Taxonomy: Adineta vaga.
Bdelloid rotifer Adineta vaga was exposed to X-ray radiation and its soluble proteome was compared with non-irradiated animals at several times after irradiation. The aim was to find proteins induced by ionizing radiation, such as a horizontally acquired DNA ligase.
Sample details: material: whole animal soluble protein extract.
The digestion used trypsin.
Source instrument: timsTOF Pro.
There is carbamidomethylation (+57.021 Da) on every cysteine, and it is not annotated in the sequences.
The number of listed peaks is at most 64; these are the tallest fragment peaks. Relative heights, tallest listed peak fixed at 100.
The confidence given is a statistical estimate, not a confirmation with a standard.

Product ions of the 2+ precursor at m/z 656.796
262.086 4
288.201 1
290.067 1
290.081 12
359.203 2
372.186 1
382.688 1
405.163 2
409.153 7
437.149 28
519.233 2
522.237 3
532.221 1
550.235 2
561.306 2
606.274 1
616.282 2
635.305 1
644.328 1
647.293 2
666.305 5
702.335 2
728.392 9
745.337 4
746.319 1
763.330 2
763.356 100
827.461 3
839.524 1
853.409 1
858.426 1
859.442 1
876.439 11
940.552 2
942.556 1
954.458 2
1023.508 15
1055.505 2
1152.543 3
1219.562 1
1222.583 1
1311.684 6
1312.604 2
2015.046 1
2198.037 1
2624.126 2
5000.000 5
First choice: CEFIPFCSPR
Confidence in the match: about even
Not ruled out: CEFLPFCSPR [about even]
The I/L forms fit the peaks equally well.
Peak annotations under the best match:
262.086 4 a_2
288.201 1 unknown
290.067 1 unknown
290.081 12 b_2
359.203 2 y_3
372.186 1 unknown
382.688 1 unknown
405.163 2 int. PFC
409.153 7 a_3
437.149 28 b_3
519.233 2 y_4
522.237 3 a_4
532.221 1 b_4-18
550.235 2 b_4
561.306 2 unknown
606.274 1 unknown
616.282 2 unknown
635.305 1 unknown
644.328 1 unknown
647.293 2 b_5
666.305 5 y_5
702.335 2 unknown
728.392 9 unknown
745.337 4 y_6-18
746.319 1 y_6-17
763.330 2 unknown
763.356 100 y_6
827.461 3 unknown
839.524 1 unknown
853.409 1 unknown
858.426 1 y_7-18
859.442 1 unknown
876.439 11 y_7
940.552 2 unknown
942.556 1 unknown
954.458 2 unknown
1023.508 15 y_8
1055.505 2 unknown
1152.543 3 y_9
1219.562 1 unknown
1222.583 1 unknown
1311.684 6 unknown
1312.604 2 unknown
2015.046 1 unknown
2198.037 1 unknown
2624.126 2 unknown
5000.000 5 unknown